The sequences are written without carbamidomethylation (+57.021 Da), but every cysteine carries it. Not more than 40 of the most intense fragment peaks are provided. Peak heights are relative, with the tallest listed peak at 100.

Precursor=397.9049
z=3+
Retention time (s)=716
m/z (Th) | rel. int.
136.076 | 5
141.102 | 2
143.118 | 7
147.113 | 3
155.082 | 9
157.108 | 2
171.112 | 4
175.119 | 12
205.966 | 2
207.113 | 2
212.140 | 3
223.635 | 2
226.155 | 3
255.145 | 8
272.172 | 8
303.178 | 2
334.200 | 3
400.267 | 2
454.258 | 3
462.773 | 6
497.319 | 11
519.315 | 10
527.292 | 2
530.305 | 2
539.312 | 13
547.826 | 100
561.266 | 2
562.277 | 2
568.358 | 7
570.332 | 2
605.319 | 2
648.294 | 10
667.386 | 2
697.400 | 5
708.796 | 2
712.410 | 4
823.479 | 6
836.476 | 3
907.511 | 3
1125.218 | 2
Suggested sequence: PGLARQ[+0.9840]APKPR
How sure: 99%
Lower-ranked matches: nothing close
Bonds covered: 9 of 10; Protein's organism: Homo sapiens; Order not shown by the fragments: A4-R5
Peak assignments: y10²⁺ (547.826), y10-NH3²⁺ (539.312), y1 (175.119), y4 (497.319), y9²⁺ (519.315), b2 (155.082), y2-NH3 (255.145), y2 (272.172), int GL-CO (143.118), y5 (568.358), y8²⁺ (462.773), y6 (697.400), int GL (171.112), int PK (226.155), y8-NH3 (907.511), y8-NH3²⁺ (454.258), y7-NH3 (836.476), y3 (400.267), y1-H2O (157.108)

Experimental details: Sampled organism(s): Homo sapiens. Conditions of this sample: clinical group: histologically normal; time: fetal; material: gut; extract: SDS-PAGE gel protein fractionation; method: gel fractionation, LTQ Orbitrap Velos; fraction: 15. Peptides were fragmented with HCD.